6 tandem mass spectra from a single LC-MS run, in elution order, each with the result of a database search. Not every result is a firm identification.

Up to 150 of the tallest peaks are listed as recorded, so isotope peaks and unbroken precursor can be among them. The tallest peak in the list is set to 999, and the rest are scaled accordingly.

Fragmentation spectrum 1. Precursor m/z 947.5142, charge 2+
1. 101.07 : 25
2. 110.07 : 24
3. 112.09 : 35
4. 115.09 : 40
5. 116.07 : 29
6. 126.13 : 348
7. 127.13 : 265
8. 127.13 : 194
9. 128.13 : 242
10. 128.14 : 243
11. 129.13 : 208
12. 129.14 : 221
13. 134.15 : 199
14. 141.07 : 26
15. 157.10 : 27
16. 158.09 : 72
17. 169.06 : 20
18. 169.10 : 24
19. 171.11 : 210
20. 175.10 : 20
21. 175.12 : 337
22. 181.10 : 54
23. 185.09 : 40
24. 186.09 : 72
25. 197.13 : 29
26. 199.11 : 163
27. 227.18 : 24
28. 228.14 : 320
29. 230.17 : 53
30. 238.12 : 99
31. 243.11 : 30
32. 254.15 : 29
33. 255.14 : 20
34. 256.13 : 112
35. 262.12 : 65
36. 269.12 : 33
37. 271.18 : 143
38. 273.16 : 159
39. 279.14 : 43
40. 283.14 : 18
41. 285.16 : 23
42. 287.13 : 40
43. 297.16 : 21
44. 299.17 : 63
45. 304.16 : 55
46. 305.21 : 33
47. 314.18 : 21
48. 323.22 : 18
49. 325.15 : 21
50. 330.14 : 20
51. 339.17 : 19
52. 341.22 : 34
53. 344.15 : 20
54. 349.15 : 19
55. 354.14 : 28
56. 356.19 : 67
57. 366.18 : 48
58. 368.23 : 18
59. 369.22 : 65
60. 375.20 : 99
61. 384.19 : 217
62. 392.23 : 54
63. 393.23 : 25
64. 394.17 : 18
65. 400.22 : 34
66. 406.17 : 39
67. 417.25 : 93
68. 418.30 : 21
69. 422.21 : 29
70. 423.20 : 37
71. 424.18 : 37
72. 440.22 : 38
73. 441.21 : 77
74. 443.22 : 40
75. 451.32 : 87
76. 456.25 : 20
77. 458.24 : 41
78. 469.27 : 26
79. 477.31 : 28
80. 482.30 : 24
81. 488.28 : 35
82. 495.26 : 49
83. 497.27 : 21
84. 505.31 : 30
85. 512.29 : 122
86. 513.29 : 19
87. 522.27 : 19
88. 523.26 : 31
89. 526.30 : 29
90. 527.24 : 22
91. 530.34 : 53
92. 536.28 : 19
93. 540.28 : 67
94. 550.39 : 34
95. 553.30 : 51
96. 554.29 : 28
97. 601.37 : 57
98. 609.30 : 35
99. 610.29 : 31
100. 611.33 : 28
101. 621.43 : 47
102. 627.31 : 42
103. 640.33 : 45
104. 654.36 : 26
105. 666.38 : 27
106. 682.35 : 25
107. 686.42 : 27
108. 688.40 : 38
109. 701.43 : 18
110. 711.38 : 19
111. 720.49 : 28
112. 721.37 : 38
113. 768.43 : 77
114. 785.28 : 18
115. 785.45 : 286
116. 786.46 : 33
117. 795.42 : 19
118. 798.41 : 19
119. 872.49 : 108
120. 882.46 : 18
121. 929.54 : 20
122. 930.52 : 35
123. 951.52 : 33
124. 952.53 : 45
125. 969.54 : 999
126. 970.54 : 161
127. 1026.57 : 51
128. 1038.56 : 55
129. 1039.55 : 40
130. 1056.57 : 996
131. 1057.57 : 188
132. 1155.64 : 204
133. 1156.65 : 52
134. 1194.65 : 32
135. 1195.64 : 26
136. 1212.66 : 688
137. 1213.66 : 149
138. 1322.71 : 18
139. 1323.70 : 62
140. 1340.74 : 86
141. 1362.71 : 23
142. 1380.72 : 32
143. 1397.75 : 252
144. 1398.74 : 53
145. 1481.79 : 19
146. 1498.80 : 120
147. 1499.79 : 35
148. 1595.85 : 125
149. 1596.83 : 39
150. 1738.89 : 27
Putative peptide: LGGAPTGQGVSPSPSAILER, confident
Identified fragments:
175.12 → y1
304.16 → y2
417.25 → y3
530.34 → y4
601.37 → y5
688.40 → y6
785.45 → y7
872.49 → y8
969.54 → y9
1056.57 → y10
1155.64 → y11
1212.66 → y12
1340.74 → y13
1397.75 → y14
1498.80 → y15
1595.85 → y16
171.11 → b2
228.14 → b3
299.17 → b4
158.09 → y1-NH3
287.13 → y2-NH3
400.22 → y3-NH3
768.43 → y7-NH3
1038.56 → y10-H2O
1039.55 → y10-NH3
1194.65 → y12-H2O
1322.71 → y13-H2O
1323.70 → y13-NH3
1380.72 → y14-NH3
882.46 → y19-NH3^2+
536.28 → b7-H2O
721.37 → b9-H2O
271.18 → a4
157.10 → GV internal
169.10 → AP internal
181.10 → PT-H2O internal
185.09 → SP internal
186.09 → GQ internal
199.11 → PT internal
227.18 → IL internal
238.12 → PTG-H2O internal
243.11 → GQG internal
256.13 → PTG internal
283.14 → GGAP internal
285.16 → QGV internal
369.22 → PSAI internal
384.19 → PTGQ internal
440.22 → PSPSA internal
441.21 → PTGQG internal
482.30 → PSAIL internal
540.28 → PTGQGV internal
101.07 → imm Q
112.09 → imm R-NH3
786.46 → y7 isotope
970.54 → y9 isotope
1057.57 → y10 isotope
1156.65 → y11 isotope
1213.66 → y12 isotope
1499.79 → y15 isotope

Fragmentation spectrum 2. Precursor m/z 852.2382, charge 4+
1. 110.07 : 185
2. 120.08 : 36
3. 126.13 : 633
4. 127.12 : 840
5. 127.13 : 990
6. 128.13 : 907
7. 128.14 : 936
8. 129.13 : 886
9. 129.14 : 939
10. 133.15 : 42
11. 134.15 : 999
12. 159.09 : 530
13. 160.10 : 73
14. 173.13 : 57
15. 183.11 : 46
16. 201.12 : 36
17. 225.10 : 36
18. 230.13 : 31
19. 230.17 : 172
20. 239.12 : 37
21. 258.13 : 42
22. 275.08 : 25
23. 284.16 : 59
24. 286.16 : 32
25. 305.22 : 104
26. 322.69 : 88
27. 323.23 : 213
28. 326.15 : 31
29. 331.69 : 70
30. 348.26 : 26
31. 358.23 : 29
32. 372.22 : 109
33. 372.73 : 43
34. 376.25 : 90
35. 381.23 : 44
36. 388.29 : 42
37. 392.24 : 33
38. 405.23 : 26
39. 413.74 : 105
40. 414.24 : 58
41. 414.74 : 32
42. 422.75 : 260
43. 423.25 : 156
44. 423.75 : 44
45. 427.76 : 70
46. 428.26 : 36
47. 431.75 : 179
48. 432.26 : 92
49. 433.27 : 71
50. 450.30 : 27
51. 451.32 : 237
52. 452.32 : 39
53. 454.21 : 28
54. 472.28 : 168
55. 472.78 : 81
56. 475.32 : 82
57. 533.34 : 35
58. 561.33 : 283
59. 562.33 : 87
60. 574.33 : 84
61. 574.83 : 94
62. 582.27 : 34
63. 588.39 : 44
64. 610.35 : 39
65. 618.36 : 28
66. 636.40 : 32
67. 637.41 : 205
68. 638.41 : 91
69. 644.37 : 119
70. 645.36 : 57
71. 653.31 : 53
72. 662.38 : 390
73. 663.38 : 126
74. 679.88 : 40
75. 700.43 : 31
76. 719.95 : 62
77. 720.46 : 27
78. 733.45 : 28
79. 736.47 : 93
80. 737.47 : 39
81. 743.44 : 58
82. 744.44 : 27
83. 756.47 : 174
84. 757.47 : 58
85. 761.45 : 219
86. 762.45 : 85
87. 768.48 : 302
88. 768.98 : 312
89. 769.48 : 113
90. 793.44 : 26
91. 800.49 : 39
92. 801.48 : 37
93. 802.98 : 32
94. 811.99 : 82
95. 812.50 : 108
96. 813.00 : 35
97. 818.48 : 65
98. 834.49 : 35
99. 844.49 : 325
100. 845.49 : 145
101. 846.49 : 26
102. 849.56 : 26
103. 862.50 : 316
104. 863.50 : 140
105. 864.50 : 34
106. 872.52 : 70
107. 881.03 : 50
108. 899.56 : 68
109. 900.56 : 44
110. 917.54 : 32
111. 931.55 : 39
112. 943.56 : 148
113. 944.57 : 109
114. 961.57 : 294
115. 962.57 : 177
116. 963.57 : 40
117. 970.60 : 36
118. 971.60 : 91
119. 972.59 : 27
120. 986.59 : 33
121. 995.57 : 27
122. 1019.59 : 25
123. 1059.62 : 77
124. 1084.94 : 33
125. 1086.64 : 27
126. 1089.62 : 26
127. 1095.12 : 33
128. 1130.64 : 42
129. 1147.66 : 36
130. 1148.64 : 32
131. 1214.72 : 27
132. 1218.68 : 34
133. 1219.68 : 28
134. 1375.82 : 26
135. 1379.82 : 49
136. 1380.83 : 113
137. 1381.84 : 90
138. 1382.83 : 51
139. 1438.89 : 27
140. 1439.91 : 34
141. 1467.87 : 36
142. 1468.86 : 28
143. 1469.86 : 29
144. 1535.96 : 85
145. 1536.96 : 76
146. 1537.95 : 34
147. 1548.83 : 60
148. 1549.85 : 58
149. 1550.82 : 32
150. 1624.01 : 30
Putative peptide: no reliable match

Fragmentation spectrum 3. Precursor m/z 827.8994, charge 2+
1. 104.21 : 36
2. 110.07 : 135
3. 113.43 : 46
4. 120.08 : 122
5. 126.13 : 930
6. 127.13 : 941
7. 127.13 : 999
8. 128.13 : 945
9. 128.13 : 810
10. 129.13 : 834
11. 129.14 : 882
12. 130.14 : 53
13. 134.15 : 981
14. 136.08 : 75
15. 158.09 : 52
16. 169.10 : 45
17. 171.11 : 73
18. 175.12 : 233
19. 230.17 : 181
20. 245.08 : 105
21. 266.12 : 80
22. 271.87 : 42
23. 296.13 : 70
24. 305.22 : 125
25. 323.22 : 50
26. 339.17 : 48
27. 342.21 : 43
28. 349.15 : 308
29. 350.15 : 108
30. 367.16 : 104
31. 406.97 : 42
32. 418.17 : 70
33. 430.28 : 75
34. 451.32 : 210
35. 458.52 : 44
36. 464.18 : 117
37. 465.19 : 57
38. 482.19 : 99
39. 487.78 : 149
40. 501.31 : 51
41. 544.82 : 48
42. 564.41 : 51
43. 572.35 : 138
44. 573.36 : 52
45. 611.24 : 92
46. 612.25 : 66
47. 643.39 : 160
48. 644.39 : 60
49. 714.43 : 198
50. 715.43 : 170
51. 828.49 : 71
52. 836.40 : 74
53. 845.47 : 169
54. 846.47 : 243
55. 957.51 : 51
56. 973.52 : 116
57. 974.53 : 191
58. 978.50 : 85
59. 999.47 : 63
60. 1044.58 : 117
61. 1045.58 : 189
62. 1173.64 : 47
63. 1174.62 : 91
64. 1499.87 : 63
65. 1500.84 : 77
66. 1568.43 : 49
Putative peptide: Q(-17.03)GPTDEAQMAAAAALAR, likely
Identified fragments:
175.12 → y1
430.28 → y4
501.31 → y5
572.35 → y6
643.39 → y7
714.43 → y8
845.47 → y9
973.52 → y10
1044.58 → y11
266.12 → b3
367.16 → b4
482.19 → b5
611.24 → b6
158.09 → y1-NH3
342.21 → y3-NH3
349.15 → b4-H2O
464.18 → b5-H2O
339.17 → a4
350.15 → b4-H2O isotope
465.19 → b5-H2O isotope
573.36 → y6 isotope
612.25 → b6 isotope
644.39 → y7 isotope
715.43 → y8 isotope

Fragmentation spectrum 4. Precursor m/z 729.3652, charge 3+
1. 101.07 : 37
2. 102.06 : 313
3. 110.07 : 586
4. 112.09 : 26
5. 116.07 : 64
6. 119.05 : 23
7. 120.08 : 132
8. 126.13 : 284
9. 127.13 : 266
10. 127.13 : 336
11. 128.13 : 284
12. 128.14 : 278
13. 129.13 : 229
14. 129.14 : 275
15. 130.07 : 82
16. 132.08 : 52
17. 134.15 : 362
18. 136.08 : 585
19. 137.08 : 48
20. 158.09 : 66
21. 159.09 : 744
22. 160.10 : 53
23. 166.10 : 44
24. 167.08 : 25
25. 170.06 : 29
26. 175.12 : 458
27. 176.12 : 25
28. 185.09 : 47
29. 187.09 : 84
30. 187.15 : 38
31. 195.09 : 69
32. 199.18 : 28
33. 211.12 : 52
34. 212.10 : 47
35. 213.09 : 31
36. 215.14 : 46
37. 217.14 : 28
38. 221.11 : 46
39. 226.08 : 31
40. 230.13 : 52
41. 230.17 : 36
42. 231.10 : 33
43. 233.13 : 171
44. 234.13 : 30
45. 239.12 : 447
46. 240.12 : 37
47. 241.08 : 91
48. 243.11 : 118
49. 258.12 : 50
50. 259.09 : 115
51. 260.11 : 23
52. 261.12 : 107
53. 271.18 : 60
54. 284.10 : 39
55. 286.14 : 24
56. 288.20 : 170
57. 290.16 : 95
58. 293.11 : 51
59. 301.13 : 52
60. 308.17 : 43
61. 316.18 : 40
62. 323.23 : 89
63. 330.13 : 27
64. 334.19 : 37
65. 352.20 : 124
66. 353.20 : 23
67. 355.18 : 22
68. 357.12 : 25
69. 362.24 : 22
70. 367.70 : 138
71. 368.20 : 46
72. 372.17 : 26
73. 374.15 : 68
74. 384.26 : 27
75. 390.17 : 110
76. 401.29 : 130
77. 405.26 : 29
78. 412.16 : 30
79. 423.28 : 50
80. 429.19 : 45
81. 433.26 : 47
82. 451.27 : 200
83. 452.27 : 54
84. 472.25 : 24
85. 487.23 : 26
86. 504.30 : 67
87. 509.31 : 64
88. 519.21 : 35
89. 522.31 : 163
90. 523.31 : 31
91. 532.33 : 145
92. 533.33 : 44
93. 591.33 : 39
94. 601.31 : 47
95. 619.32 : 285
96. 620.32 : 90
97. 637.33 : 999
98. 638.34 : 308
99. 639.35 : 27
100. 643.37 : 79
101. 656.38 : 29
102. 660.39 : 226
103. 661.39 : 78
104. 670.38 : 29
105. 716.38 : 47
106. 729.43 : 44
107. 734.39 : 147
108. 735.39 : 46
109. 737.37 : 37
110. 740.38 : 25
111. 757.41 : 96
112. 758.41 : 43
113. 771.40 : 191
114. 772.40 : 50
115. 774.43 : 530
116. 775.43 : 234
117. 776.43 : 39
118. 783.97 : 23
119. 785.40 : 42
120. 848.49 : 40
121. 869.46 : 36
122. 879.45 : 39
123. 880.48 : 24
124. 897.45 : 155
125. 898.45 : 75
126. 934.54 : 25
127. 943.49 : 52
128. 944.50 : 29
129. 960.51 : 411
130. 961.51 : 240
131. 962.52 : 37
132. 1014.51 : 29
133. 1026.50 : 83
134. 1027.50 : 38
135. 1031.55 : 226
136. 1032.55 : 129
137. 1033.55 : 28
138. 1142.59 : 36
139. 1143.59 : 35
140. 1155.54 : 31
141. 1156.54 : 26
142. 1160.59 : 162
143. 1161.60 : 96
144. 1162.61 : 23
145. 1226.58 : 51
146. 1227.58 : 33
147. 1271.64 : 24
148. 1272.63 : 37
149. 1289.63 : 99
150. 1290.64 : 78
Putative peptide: HTLVADPYEEAWNQMLLR, confident
Identified fragments:
175.12 → y1
288.20 → y2
401.29 → y3
532.33 → y4
660.39 → y5
774.43 → y6
960.51 → y7
1031.55 → y8
1160.59 → y9
1289.63 → y10
239.12 → b2
352.20 → b3
451.27 → b4
522.31 → b5
637.33 → b6
734.39 → b7
367.70 → b7^2+
897.45 → b8
1155.54 → b10
1226.58 → b11
158.09 → y1-NH3
271.18 → y2-NH3
384.26 → y3-NH3
643.37 → y5-NH3
757.41 → y6-NH3
943.49 → y7-NH3
472.25 → y7-NH3^2+
1142.59 → y9-H2O
221.11 → b2-H2O
334.19 → b3-H2O
433.26 → b4-H2O
504.30 → b5-H2O
619.32 → b6-H2O
716.38 → b7-H2O
211.12 → a2
185.09 → DP-CO internal
187.15 → TL-CO internal
213.09 → DP internal
215.14 → TL internal
230.13 → AW-CO internal
231.10 → EE-CO internal
233.13 → PY-CO internal
241.08 → EE-H2O internal
243.11 → NQ internal
258.12 → AW internal
259.09 → EE internal
260.11 → QM internal
261.12 → PY internal
286.14 → VAD internal
293.11 → YE internal
301.13 → WN internal
372.17 → AWN internal
374.15 → NQM internal
390.17 → PYE internal
429.19 → WNQ internal
487.23 → NQML internal
519.21 → PYEE internal
101.07 → imm Q
102.06 → imm E
110.07 → imm H
112.09 → imm R-NH3
136.08 → imm Y
159.09 → imm W
137.08 → imm Y isotope
160.10 → imm W isotope
176.12 → y1 isotope
234.13 → PY-CO internal isotope
240.12 → b2 isotope
353.20 → b3 isotope
368.20 → b7^2+ isotope
452.27 → b4 isotope
523.31 → b5 isotope
533.33 → y4 isotope
620.32 → b6-H2O isotope
638.34 → b6 isotope
661.39 → y5 isotope
735.39 → b7 isotope
758.41 → y6-NH3 isotope
775.43 → y6 isotope
898.45 → b8 isotope
944.50 → y7-NH3 isotope
961.51 → y7 isotope
962.52 → y7 2nd isotope
1032.55 → y8 isotope
1033.55 → y8 2nd isotope
1143.59 → y9-H2O isotope
1156.54 → b10 isotope
1161.60 → y9 isotope
1162.61 → y9 2nd isotope
1227.58 → b11 isotope
1290.64 → y10 isotope

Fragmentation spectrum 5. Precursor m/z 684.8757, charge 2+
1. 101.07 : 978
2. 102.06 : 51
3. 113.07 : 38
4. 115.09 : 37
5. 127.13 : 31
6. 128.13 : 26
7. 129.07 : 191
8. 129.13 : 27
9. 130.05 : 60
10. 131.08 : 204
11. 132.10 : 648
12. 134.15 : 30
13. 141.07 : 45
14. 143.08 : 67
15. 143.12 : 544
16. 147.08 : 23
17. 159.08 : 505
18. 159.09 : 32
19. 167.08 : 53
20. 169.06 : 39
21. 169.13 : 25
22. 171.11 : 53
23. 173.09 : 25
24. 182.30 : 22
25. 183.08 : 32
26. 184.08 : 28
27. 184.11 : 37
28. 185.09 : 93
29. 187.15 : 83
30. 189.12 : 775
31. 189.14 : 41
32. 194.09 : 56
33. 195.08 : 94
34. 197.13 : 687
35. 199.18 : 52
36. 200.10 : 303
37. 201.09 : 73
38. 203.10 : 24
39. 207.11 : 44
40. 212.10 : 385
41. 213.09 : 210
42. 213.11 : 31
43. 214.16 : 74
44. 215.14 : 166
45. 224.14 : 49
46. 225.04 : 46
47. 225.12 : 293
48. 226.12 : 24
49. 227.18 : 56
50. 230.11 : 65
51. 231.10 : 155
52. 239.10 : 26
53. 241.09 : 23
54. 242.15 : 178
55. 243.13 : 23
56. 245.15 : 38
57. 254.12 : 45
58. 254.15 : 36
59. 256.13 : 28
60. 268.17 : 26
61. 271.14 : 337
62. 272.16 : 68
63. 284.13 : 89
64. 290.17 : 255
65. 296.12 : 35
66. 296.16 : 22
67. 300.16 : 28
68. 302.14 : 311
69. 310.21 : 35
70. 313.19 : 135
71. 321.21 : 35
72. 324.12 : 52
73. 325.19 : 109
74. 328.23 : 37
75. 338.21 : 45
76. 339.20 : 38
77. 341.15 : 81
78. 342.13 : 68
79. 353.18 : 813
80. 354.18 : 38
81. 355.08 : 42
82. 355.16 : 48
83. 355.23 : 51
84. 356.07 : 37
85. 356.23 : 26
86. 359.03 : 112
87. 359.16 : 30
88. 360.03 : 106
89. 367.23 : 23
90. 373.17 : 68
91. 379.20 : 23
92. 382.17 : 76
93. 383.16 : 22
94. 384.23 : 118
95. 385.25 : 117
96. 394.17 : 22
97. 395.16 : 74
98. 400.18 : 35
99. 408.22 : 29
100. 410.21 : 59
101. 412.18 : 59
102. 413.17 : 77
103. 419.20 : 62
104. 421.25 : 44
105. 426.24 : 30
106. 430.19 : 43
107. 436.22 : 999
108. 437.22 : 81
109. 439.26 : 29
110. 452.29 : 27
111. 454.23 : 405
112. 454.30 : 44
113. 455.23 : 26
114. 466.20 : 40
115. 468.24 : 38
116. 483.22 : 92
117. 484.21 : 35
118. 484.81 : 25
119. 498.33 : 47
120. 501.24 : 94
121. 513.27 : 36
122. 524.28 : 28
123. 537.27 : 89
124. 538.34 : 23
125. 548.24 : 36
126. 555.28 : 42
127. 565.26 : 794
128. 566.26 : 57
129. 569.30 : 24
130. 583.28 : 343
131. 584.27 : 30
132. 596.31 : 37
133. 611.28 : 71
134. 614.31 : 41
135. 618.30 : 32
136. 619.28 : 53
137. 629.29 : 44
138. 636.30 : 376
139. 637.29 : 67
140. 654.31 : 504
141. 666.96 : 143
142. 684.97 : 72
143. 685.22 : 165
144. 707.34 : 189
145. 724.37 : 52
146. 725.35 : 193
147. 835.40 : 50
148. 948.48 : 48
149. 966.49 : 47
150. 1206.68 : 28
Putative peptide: QIQ(-17.03)TEAAQLLTGL, likely
Identified fragments:
132.10 → y1
189.12 → y2
290.17 → y3
242.15 → b2
353.18 → b3
454.23 → b4
583.28 → b5
654.31 → b6
725.35 → b7
966.49 → b9
171.11 → y2-H2O
272.16 → y3-H2O
385.25 → y4-H2O
498.33 → y5-H2O
224.14 → b2-H2O
225.12 → b2-NH3
436.22 → b4-H2O
565.26 → b5-H2O
636.30 → b6-H2O
637.29 → b6-NH3
707.34 → b7-H2O
835.40 → b8-H2O
948.48 → b9-H2O
101.07 → a1
214.16 → a2
325.19 → a3
426.24 → a4
555.28 → a5
115.09 → AA-CO internal
131.08 → TG-CO internal
141.07 → TG-H2O internal
143.08 → AA internal
159.08 → TG internal
173.09 → EA-CO internal
183.08 → EA-H2O internal
185.09 → Q(-17.03)T-CO internal
187.15 → LT-CO internal
195.08 → Q(-17.03)T-H2O internal
197.13 → LT-H2O internal
199.18 → LL-CO internal
200.10 → AQ internal
201.09 → EA internal
203.10 → TE-CO internal
213.09 → Q(-17.03)T internal
215.14 → LT internal
227.18 → LL internal
231.10 → TE internal
271.14 → AAQ internal
284.13 → TEA-H2O internal
302.14 → TEA internal
310.21 → LLT-H2O internal
313.19 → AQL internal
324.12 → Q(-17.03)TE-H2O internal
328.23 → LLT internal
342.13 → Q(-17.03)TE internal
355.23 → QLL internal
373.17 → TEAA internal
384.23 → AAQL internal
400.18 → EAAQ internal
413.17 → Q(-17.03)TEA internal
102.06 → imm E
354.18 → b3 isotope
566.26 → b5-H2O isotope
584.27 → b5 isotope

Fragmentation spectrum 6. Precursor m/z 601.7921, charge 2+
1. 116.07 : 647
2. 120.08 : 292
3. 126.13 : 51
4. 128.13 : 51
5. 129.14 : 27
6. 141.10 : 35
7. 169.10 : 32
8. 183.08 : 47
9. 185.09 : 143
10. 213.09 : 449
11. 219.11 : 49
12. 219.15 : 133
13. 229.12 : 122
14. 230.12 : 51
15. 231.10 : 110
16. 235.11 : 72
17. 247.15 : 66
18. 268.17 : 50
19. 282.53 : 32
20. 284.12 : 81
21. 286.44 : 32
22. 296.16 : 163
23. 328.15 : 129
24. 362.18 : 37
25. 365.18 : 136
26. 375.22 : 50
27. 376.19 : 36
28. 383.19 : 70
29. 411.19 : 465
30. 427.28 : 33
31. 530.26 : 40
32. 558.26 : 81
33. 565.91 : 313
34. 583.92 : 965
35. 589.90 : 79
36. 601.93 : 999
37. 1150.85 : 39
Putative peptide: Q(-17.03)ALDFVFAPDP, likely
Identified fragments:
116.07 → y1
231.10 → y2
328.15 → y3
183.08 → b2
296.16 → b3
411.19 → b4
558.26 → b5
213.09 → y2-H2O
268.17 → a3
383.19 → a4
530.26 → a5
141.10 → AP-CO internal
169.10 → AP internal
219.11 → FA internal
219.15 → FV-CO internal
229.12 → LD internal
247.15 → FV internal
284.12 → APD internal
362.18 → DFV internal
120.08 → imm F

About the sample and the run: The sample was taken from Mus musculus. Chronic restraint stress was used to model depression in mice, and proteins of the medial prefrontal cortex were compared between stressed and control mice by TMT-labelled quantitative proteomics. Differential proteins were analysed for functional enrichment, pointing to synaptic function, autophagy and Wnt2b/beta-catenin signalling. Sample details: material: medial prefrontal cortex. Digestion enzyme: trypsin. Note that the instrument was Orbitrap Fusion Lumos.